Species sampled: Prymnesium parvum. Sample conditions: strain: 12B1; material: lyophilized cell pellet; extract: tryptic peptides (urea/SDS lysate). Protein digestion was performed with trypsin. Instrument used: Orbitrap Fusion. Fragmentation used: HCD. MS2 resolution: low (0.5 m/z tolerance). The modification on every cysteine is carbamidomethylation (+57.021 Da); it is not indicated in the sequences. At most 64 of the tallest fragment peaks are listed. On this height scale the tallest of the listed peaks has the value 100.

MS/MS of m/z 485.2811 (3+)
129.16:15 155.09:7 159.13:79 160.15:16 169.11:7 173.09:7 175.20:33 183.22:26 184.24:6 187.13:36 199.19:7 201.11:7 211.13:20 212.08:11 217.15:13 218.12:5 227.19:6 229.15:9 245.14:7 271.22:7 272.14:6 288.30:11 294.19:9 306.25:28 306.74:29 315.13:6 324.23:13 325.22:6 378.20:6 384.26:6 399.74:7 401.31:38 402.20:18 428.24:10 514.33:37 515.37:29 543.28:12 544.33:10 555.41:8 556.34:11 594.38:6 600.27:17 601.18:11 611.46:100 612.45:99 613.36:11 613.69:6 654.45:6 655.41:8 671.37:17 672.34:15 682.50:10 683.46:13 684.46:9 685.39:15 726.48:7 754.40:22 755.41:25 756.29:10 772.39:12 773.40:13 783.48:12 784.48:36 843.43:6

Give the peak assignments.
175.20,y1
288.30,y2
401.31,y3
201.11,y3++
514.33,y4
611.46,y5
306.25,y5++
682.50,y6
783.48,y7
315.13,b3
428.24,b4
543.28,b5
600.27,b6
671.37,b7
772.39,b8
843.43,b9
271.22,y2-NH3
384.26,y3-NH3
594.38,y5-NH3
169.11,b2-NH3
754.40,b8-H2O

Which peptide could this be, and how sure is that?
KGELDGATAPLLLR
Confidence: 99%
Also possible: -

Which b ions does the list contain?
b3, b4, b5, b6, b7, b8 and b9.

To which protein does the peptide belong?
Uncharacterized protein (AB1Y20_016997, A0AB34I833), residues 712 to 725.

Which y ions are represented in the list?
y1, y2, y3, y4, y5, y6 and y7.

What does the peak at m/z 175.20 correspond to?
Peak at m/z 175.20, assigned y1: the last residue (R), charge 1+.